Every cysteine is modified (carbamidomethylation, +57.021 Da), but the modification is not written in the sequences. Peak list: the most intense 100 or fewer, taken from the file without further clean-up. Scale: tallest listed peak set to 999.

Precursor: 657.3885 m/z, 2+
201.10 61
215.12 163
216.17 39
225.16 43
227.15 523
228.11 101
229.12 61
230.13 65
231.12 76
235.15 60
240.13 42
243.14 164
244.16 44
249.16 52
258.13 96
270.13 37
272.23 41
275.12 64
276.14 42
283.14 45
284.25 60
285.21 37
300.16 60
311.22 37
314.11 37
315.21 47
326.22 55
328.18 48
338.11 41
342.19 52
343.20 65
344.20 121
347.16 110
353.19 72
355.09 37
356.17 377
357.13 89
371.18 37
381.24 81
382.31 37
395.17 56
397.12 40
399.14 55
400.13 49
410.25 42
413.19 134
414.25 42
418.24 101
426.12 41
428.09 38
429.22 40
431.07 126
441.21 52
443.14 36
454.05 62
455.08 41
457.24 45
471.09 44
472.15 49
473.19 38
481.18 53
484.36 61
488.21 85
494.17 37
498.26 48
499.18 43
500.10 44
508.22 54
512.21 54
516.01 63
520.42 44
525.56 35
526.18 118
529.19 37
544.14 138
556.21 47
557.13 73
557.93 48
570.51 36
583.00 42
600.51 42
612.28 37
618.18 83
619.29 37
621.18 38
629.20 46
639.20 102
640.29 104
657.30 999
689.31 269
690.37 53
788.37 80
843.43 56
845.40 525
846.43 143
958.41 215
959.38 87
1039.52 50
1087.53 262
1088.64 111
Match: LLEIGVASLAAEK
Reliability: confident, 99%
Formula: C59H104N14O19; Calculated mass: 1312.7602 Da; Intensity explained: 40%; Cleavages seen: 9 of 12; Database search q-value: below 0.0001; Protein: HTH-type transcriptional regulator LutR (lutR, O07007); Residues: 85-97; Species: Bacillus subtilis; Neutral mass: 1312.762 Da
Fragment matches:
276.14  y2+
347.16  y3+
418.24  y4+
618.18  y6+
689.31  y7+
788.37  y8+
845.40  y9+
958.41  y10+
1087.53  y11+
227.15  b2+
356.17  b3+
526.18  b5+
258.13  y2-H2O+
338.11  b3-H2O+
508.22  b5-H2O+
328.18  a3+
441.21  a4+
498.26  a5+
357.13  b3+ isotope
619.29  y6+ isotope
690.37  y7+ isotope
846.43  y9+ isotope
959.38  y10+ isotope
1088.64  y11+ isotope

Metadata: organism=Bacillus subtilis subsp. subtilis NCIB 3610 = ATCC 6051 = DSM 10. Sample details: strain: NCIB 3610; material: pellicle biofilm cells; time: 32 h. Cleaved with trypsin. Fragmentation method: HCD. Fragment tolerance: 0.5 m/z.